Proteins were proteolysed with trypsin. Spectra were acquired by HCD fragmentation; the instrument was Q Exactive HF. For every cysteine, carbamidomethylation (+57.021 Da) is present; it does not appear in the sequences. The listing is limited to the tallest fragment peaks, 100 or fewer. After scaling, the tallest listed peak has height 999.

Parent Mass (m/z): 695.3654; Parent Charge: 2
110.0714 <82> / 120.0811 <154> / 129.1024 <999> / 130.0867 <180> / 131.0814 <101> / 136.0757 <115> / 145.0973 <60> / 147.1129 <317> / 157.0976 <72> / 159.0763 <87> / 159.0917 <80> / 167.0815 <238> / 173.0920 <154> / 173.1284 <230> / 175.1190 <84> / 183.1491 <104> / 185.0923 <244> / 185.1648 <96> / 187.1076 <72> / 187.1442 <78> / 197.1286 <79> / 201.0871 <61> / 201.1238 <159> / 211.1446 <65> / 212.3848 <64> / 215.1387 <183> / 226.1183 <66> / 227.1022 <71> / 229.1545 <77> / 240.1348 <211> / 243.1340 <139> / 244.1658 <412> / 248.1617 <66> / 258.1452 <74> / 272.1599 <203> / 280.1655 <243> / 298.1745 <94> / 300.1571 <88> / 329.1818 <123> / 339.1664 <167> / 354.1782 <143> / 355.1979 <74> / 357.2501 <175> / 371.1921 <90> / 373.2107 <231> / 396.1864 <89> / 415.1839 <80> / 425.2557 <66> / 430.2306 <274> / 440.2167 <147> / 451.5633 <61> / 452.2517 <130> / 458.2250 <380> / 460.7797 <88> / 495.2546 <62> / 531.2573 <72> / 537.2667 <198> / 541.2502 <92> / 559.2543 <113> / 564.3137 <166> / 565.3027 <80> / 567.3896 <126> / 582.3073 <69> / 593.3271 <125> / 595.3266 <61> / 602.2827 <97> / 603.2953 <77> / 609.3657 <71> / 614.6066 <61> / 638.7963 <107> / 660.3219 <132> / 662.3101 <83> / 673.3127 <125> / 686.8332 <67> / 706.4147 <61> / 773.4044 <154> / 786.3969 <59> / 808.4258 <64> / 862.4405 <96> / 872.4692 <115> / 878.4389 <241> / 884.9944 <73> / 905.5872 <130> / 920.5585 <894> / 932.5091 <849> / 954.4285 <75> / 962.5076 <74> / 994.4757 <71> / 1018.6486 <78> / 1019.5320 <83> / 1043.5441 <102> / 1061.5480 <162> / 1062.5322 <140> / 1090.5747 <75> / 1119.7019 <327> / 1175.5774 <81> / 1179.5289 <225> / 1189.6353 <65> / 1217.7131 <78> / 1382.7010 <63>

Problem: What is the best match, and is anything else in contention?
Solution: AEKEPEIFDAIK
ID confidence: 0.99

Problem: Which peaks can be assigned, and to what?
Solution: 129.1024 y1-H2O, 932.5091 y8, 458.2250 b4, 147.1129 y1, 430.2306 a4, 537.2667 b5-H2O, 130.0867 y1-NH3, 1061.5480 y9, 120.0811 immonium F, 173.0920 a2, 440.2167 b4-H2O, 593.3271 y5, 329.1818 b3, 1043.5441 y9-H2O, 602.2827 internal PEIFD, 300.1571 internal DAI, 355.1979 internal KEP, 706.4147 y6, 595.3266 y10^2, 201.0871 b2

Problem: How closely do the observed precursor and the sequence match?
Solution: Against the calculated m/z of 695.3666, the error is -1.8 ppm.

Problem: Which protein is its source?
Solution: Phosphoenolpyruvate carboxykinase (ATP) (PCK1, P10963), residues 296 to 307.